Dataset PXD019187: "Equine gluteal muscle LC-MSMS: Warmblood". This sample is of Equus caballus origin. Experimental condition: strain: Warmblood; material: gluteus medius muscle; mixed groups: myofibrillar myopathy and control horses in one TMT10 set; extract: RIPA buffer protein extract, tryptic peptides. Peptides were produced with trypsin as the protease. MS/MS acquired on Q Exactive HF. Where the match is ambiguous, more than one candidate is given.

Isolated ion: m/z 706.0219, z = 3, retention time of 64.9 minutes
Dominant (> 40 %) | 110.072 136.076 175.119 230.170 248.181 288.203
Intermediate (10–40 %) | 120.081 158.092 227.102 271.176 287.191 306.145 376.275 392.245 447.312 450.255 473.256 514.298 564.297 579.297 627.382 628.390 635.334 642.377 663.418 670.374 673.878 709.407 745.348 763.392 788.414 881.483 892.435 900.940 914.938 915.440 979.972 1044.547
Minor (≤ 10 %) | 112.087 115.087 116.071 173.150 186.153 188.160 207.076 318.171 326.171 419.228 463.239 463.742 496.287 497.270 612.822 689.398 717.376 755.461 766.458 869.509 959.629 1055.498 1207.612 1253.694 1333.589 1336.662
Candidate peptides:
#1 (+229.16)-GYNAQEYYDRIPELR: 0.99
Elemental formula: C92[13C]4H143N24[15N]O29 | Theoretical neutral mass: 2115.0588 Da | Mass error: -7.1 ppm | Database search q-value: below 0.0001
Annotation: imm R-NH3 (112.09), imm Y (136.08), y1-NH3 (158.09), y1 (175.12), internal-PE (227.10), cleaved tag (230.17), y2-NH3 (271.18), b1 (287.19), y2 (288.20), y6++ (392.25), b2 (450.26), y4-H2O (496.29), y4-NH3 (497.27), y4 (514.30), b3 (564.30), y9++ (612.82), y5 (627.38), b4 (635.33), b10++ (745.35), b5 (763.39), y6-NH3 (766.46), y7-NH3 (881.48), b6 (892.44), b13++ (914.94), y14++ (915.44), y8-NH3 (1044.55), b7 (1055.50), y9-NH3 (1207.61), b9 (1333.59), y10-NH3 (1336.66)
Probable second peptide in the scan: (+229.16)-NQVALNPQNTVFDAK(+229.16) (3+), giving y1 (376.28), y2 (447.31), b4 (642.38), y4 (709.41), b5 (755.46), b6 (869.51)